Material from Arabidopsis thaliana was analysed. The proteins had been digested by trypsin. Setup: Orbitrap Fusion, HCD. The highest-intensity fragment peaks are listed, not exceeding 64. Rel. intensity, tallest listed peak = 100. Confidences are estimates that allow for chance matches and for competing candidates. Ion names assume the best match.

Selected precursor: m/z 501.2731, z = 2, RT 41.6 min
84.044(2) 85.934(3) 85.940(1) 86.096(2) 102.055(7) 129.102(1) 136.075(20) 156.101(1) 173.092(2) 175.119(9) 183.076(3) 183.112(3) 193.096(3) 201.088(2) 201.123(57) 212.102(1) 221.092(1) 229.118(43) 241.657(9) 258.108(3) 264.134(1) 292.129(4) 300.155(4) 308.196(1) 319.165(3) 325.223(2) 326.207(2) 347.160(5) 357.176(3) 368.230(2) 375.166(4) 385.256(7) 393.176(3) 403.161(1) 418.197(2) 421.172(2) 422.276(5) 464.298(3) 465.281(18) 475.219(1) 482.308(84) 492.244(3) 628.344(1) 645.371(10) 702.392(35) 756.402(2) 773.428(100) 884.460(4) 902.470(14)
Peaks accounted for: 175.119 [y1 +R], 385.256 [y3 +PL], 482.308 [y4 +P], 241.657 [y4++], 645.371 [y5 +Y], 702.392 [y6 +G], 773.428 [y7 +A], 902.470 [y8 +E], 229.118 [b2 +VE], 300.155 [b3 +A], 357.176 [b4 +G], 368.230 [y3-NH3], 464.298 [y4-H2O], 465.281 [y4-NH3], 628.344 [y5-NH3], 756.402 [y7-NH3], 884.460 [y8-H2O], 201.123 [a2], 173.092 [internal EA-CO], 183.076 [internal EA-H2O], 193.096 [internal GY-CO], 201.088 [internal EA], 221.092 [internal GY], 258.108 [internal EAG], 292.129 [internal AGY], 308.196 [internal PPL], 421.172 [internal EAGY], 84.044 [imm. E-H2O], 86.096 [imm. L/I], 102.055 [imm. E], 136.075 [imm. Y]
Sequences that fit:
  VEAGYPPLR [high]
Calculated mass: 1000.5342 Da
Error: -2.5 ppm
Bonds covered: 7 of 8
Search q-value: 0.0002
Species: Arabidopsis thaliana
Precursor neutral mass: 1000.532 Da
Specificity: one end was not made by the enzyme
Stretches of unproven order: P7-L8